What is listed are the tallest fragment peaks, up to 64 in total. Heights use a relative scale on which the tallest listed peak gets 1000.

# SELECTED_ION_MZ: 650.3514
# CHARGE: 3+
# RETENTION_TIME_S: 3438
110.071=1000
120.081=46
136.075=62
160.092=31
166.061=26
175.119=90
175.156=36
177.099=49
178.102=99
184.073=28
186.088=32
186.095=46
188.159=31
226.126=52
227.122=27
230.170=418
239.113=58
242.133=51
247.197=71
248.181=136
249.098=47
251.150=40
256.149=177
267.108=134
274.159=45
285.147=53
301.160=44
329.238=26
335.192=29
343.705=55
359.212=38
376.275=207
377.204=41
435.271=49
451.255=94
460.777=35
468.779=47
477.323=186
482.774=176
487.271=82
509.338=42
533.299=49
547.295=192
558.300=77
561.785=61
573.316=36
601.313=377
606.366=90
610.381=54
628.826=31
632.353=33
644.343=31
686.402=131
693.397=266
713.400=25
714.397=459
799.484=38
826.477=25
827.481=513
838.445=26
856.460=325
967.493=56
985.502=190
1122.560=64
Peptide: [+229.1629]-EQNILHEYSETK[+229.1629] (0.99)
Formula: C80[13C]8H139N19[15N]2O28
Calculated mass: 1948.0308 Da
Precursor error: +0.8 ppm
Observed mass: 1948.032 Da
Stretches of unproven order: none
Annotated peaks:
- 376.275: y1
- 477.323: y2
- 606.366: y3
- 693.397: y4
- 856.460: y5
- 985.502: y6
- 1122.560: y7
- 561.785: y7++
- 359.212: b1
- 487.271: b2
- 601.313: b3
- 714.397: b4
- 827.481: b5
- 482.774: b6++
- 547.295: b7++
- 628.826: b8++
- 838.445: y5-H2O
- 967.493: y6-H2O
- 573.316: a3
- 686.402: a4
- 799.484: a5
- 644.343: precursor-H2O+++
- 239.113: internal HE-CO
- 249.098: internal HE-H2O
- 251.150: internal LH
- 267.108: internal HE
- 110.071: immonium H
- 136.075: immonium Y
- 230.170: whole tag

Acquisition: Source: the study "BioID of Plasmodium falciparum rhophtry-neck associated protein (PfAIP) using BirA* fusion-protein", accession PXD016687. Sample: Plasmodium falciparum. The study characterises the rhoptry protein ARO and its interacting protein AIP in Plasmodium falciparum and their role in red blood cell invasion. Proximity biotinylation (DiQ-BioID) was used: parasites expressing PfAIP-2xFKBP-GFP and a mCherry-FRB-BirA* ligase were split into rapalog-treated and untreated cultures, biotinylated proteins were enriched and compared by TMT labelling. Experimental condition: material: schizont-infected erythrocytes; genotype: PfAIP-2xFKBP-GFP with mCherry-FRB-BirA* ligase; extract: streptavidin enrichment of biotinylated proteins; method: TMT labelling, nanoLC-MS/MS Q Exactive Plus, positive DDA; mixed samples: rapalog-treated and untreated. Digest: trypsin.